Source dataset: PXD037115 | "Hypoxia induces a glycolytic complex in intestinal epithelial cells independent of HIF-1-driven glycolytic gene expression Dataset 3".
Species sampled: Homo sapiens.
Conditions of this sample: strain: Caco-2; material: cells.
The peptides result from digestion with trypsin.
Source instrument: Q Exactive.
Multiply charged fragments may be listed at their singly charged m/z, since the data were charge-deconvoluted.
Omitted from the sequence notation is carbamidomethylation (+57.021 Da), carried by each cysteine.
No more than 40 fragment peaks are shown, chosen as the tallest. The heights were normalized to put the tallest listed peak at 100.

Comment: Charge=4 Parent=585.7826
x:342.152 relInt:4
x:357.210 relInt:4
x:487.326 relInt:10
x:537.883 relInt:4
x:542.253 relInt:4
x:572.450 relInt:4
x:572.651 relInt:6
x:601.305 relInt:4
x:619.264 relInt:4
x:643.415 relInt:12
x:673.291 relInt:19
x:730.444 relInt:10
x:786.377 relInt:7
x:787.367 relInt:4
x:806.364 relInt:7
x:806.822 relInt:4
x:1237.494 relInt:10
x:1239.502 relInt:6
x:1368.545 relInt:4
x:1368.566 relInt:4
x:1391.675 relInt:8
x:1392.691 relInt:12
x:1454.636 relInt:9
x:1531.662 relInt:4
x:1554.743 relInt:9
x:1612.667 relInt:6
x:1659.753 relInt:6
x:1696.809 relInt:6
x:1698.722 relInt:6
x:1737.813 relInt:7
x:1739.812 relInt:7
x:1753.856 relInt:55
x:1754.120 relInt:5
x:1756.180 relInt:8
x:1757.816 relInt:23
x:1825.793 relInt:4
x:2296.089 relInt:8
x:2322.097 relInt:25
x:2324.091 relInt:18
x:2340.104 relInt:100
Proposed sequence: TREGNDLYHEMIESGVINLK plus a sodium ion in place of a proton (+21.982 Da), site not determined (tentative)
Neutral mass: 2339.101 Da
Fragment assignments:
y3-NH3: 357.21
y4: 487.33
b10++: 619.26
y6: 643.42
b6: 673.29
y7: 730.44
b7: 786.38
b11: 1368.57
y12: 1391.68
y12 13C: 1392.69
y13: 1554.74